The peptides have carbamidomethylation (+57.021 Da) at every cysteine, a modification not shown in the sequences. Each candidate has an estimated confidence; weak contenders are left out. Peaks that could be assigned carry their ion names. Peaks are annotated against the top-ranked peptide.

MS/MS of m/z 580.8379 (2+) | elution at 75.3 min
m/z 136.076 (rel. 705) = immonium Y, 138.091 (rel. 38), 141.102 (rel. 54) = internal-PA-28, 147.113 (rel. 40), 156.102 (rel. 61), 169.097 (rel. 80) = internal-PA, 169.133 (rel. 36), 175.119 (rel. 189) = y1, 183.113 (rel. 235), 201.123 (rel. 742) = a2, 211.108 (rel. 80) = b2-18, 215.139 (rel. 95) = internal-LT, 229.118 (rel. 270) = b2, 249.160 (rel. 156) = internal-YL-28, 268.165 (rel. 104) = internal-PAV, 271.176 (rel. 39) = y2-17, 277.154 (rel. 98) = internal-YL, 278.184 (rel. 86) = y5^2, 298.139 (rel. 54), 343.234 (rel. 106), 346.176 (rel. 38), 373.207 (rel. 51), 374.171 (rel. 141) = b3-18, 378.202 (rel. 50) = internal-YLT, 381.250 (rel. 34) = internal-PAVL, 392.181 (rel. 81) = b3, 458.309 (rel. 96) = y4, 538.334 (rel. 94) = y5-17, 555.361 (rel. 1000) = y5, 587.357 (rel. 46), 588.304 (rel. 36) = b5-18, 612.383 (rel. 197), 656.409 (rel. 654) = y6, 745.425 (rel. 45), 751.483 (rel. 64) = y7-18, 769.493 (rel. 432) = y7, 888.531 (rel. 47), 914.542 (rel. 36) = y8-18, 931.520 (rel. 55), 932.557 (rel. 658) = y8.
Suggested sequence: EVYLTPAVLR, confident
Formula: C54H89N13O15 | Precursor error: +1.0 ppm | Intensity explained: 85% | Bond coverage: 6 of 9 | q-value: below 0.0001 | Measured neutral mass: 1159.661 Da

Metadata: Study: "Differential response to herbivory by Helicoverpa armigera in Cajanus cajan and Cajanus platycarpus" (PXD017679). The material is from Cajanus cajan. The sample: material: leaf. The protease used was trypsin. MS/MS acquired on Q Exactive HF.